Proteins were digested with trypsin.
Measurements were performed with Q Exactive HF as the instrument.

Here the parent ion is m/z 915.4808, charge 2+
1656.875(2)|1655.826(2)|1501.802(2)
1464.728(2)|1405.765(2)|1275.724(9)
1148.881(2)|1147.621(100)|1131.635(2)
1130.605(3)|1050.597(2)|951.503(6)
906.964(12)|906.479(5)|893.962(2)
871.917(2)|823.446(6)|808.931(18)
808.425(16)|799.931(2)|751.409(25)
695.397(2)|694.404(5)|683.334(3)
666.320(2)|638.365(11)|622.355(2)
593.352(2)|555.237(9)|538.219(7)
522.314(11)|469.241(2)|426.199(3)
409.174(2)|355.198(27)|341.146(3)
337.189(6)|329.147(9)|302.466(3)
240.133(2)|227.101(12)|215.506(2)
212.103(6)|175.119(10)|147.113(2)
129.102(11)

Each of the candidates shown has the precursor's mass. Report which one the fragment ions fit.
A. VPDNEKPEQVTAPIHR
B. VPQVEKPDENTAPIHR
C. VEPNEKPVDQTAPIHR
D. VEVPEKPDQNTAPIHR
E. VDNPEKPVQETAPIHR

E; VDNPEKPVQETAPIHR. Matched b and y ions by option: 11 for A, 6 for B, 6 for C, 5 for D and 17 for E.

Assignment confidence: 99%
Explained peaks: 175.119: y(1), 522.314: y(4), 593.352: y(5), 694.404: y(6), 823.446: y(7), 951.503: y(8), 1147.621: y(10), 1275.724: y(11), 638.365: y(11)^2, 1501.802: y(13), 751.409: y(13)^2, 808.425: y(14)^2, 329.147: b(3), 426.199: b(4), 555.237: b(5), 683.334: b(6), 1655.826: b(15), 1130.605: y(10)-NH3, 799.931: y(14)-NH3^2, 409.174: b(4)-NH3, 538.219: b(5)-NH3, 666.320: b(6)-NH3, 906.479: prec-H2O^2, 906.964: prec-NH3^2, 212.103: int NP, 227.101: int PE, 337.189: int PEK-H2O, 341.146: int NPE, 355.198: int PEK, 469.241: int NPEK, 808.931: y(14)^2 13C